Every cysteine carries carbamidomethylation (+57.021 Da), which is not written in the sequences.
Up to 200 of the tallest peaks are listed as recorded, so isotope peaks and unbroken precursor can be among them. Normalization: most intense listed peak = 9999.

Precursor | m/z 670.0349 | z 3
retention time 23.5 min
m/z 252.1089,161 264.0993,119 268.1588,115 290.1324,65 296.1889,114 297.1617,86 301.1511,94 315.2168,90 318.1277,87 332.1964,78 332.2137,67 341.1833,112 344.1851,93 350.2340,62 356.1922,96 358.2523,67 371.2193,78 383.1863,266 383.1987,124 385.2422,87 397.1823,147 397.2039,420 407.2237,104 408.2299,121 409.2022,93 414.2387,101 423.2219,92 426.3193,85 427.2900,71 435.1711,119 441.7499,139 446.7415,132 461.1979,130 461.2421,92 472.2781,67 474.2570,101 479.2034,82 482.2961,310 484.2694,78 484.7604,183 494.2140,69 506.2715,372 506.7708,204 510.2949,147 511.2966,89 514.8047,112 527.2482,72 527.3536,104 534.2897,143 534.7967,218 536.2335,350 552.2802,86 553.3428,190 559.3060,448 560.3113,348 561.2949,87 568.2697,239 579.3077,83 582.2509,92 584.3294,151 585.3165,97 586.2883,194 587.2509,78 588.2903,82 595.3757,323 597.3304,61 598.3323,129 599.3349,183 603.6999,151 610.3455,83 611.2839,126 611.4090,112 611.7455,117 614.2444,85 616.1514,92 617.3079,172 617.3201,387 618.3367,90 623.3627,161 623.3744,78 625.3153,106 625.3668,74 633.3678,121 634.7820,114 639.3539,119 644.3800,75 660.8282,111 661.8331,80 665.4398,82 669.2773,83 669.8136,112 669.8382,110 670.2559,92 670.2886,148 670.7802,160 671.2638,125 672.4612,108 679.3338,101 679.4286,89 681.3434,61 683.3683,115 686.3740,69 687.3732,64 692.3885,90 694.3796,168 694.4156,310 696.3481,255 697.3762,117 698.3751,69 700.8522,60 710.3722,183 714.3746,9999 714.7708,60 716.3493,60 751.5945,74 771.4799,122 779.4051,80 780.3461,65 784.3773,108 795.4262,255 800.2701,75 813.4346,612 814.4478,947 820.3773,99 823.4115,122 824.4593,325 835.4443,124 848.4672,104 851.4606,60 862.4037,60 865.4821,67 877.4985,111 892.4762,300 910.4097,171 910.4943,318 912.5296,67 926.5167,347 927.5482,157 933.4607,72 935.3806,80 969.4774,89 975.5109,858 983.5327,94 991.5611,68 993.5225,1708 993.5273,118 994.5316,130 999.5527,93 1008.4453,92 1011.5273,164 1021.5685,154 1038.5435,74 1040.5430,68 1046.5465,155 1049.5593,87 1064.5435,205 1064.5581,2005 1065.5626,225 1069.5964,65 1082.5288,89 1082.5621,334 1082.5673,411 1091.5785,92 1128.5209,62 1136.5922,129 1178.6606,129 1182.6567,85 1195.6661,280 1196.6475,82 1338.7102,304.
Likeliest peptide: LPDALIAESTAIVPGLDGQK
Probability: 0.90
Formula: C89H150N22O30; Precursor mass error: -3.0 ppm; Explained intensity: 47%; From protein: Tryptophan--tRNA ligase (trpS, B2ULC6); Species: Akkermansia muciniphila
Marked peaks: int EST 318.13 | y3 332.20 | int TAIV 385.24 | b4 397.20 | y8 2+ 407.22 | a5 482.30 | b5 510.29 | b5 M+1 511.30 | int PGLDGQ 568.27 | y12-H2O 2+ 584.33 | a6 595.38 | y6 617.32 | b6 623.37 | b7 694.42 | y7 714.37 | y8-H2O 795.43 | y8 813.43 | b9-H2O 892.48 | b9 910.49 | y9 926.52 | a10 983.53 | b10-H2O 993.53 | b10-H2O M+1 994.53 | b10 1011.53 | b11-H2O 1064.56 | b11-H2O M+1 1065.56 | b11 1082.57 | b12 1195.67

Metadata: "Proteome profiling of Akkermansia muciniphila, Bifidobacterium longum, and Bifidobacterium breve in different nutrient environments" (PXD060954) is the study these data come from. The origin of the sample is Akkermansia muciniphila ATCC BAA-835. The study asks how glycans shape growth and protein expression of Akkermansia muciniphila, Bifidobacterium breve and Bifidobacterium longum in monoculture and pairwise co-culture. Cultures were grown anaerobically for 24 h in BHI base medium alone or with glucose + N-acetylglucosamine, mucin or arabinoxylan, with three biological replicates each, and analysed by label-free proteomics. Proteins were proteolysed with trypsin. The instrument used was timsTOF Pro.